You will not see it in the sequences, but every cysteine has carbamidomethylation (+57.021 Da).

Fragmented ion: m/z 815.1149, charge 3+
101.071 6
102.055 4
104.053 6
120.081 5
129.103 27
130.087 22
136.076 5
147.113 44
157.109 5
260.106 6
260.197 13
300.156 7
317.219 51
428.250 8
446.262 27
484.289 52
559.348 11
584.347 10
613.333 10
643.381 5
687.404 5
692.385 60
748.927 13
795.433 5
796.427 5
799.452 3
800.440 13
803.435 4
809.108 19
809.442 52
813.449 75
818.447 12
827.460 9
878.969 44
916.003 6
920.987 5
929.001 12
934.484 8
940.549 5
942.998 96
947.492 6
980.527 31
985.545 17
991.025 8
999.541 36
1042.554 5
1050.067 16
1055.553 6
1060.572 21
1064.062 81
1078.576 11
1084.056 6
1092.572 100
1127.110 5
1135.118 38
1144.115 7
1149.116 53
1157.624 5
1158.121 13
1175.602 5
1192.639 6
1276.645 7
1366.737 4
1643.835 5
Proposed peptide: RVLDELTLARTDLEMQIEGLK (99%)
Precursor error: +3.1 ppm
Bond coverage: 16 of 20
Residues the ladder does not order: V2-D4, L6-T7, A9-R10
Assignments:
101.071 6 imm. Q
102.055 4 imm. E
104.053 6 imm. M
120.081 5 none
129.103 27 y1-H2O
130.087 22 y1-NH3
136.076 5 none
147.113 44 y1
157.109 5 none
260.106 6 internal MQ
260.197 13 y2
300.156 7 internal IEG
317.219 51 y3
428.250 8 y4-H2O
446.262 27 y4
484.289 52 b4
559.348 11 y5
584.347 10 b10++
613.333 10 b5
643.381 5 none
687.404 5 y6
692.385 60 b12++
748.927 13 b13++
795.433 5 none
796.427 5 none
799.452 3 none
800.440 13 y7-H2O
803.435 4 none
809.108 19 precursor-H2O+++
809.442 52 precursor-NH3+++
813.449 75 b14++
818.447 12 y7
827.460 9 b7
878.969 44 b15++
916.003 6 y16++
920.987 5 none
929.001 12 none
934.484 8 b16-NH3++
940.549 5 b8
942.998 96 b16++
947.492 6 y8
980.527 31 y17++
985.545 17 none
991.025 8 b17-NH3++
999.541 36 b17++
1042.554 5 y9-H2O
1050.067 16 none
1055.553 6 b18-NH3++
1060.572 21 y9
1064.062 81 b18++
1078.576 11 none
1084.056 6 b19-NH3++
1092.572 100 b19++
1127.110 5 none
1135.118 38 y20-H2O++
1144.115 7 y20++
1149.116 53 b20++
1157.624 5 none
1158.121 13 none
1175.602 5 y10
1192.639 6 none
1276.645 7 y11
1366.737 4 b12-NH3
1643.835 5 none

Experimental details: Sample organism: Homo sapiens. The sample: material: saliva; clinical group: healthy. The peptides result from digestion with trypsin. Fragmentation mode: HCD.